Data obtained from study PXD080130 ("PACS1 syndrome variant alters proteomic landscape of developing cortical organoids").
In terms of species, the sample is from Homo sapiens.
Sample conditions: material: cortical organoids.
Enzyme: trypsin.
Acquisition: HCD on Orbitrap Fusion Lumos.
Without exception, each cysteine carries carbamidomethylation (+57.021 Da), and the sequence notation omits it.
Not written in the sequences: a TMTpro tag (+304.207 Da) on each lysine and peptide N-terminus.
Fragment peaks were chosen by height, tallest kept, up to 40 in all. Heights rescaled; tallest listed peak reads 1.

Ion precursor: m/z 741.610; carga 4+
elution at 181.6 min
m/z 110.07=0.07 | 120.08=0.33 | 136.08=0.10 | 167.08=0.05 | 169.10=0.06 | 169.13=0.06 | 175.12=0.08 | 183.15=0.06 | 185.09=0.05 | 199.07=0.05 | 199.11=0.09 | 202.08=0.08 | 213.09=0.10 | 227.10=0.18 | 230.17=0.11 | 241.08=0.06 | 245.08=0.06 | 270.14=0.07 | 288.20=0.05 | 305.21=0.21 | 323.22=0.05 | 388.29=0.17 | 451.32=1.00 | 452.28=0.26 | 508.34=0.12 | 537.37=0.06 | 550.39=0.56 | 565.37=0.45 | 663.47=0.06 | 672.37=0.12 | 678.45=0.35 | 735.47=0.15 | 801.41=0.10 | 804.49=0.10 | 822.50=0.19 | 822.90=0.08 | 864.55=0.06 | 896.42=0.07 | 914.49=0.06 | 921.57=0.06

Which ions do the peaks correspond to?
451.32 is y1 +K | 550.39 is y2 +V | 663.47 is y3 +L | 864.55 is y5 +SN | 452.28 is b1 +F | 565.37 is b2 +I | 678.45 is b3 +I | 735.47 is b4 +G | 822.50 is b5 +S | 921.57 is b6 +V | 804.49 is b5-H2O | 537.37 is a2 | 202.08 is int. SN | 245.08 is int. ED | 120.08 is Imm-F | 305.21 is cleaved tag

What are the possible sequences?
* FIIGSVS[Phospho]EDNS[Phospho]EDEISNLVK (prob. 90%)
* FIIGSVS[Phospho]EDNSEDEIS[Phospho]NLVK (prob. 5%)
Too few site-determining ions to place the modification firmly.

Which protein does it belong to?
Acetyl-CoA carboxylase 1 (ACACA, Q13085), residues 19 to 38.